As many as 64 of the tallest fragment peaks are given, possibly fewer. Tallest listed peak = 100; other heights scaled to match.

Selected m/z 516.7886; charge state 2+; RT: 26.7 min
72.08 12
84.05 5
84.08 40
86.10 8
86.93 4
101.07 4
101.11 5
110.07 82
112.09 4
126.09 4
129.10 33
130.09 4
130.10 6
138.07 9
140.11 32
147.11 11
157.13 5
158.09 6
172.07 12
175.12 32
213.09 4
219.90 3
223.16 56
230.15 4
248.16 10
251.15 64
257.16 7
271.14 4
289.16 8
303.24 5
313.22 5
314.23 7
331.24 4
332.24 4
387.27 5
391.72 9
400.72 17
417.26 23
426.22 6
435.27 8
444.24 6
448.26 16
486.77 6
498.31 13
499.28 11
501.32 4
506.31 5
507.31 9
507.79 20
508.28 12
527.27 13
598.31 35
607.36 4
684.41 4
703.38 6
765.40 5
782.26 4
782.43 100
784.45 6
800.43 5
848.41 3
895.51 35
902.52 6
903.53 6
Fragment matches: y7 = 782.43; H immonium = 110.07; b2 = 251.15; a2 = 223.16; y6 = 598.31; y8 = 895.51; y1 = 175.12; b3-H2O = 417.26; parent-H2O++ = 507.79; y8++ = 448.26; y5 = 527.27; parent-NH3++ = 508.28; y7++ = 391.72; y3 = 289.16; L/I immonium = 86.10; b3 = 435.27; y1-NH3 = 158.09; y4 = 426.22; b4 = 506.31; y7-NH3 = 765.40; R-NH3 immonium = 112.09; b5 = 607.36
Call: HLK[+56.0262]ATHGGR, 90%
PTMs: propionylation on K3; Formula: C44H73N17O12; Monoisotopic mass: 1031.5625 Da; Precursor mass error: +0.2 ppm; Share of listed intensity explained: 61%; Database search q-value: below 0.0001; Protein match: Adenine phosphoribosyltransferase (APRT, P07741); Protein's organism: Homo sapiens; Measured neutral mass: 1031.563 Da; Stretches of unproven order: none

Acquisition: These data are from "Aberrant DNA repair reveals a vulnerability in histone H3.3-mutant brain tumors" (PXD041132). The sample was taken from Homo sapiens. Total extracts run on SDS-PAGE; histone and SNAP-H3.3 bands excised, propionylated, trypsin digested, C8 StageTip cleaned; C18 nanoLC 50-min gradient, Q Exactive HF DDA top10. Sample conditions: strain: U2OS; material: cells (histone gel bands from total extract). The digesting enzyme was trypsin. Recorded with HCD fragmentation (instrument: Q Exactive HF).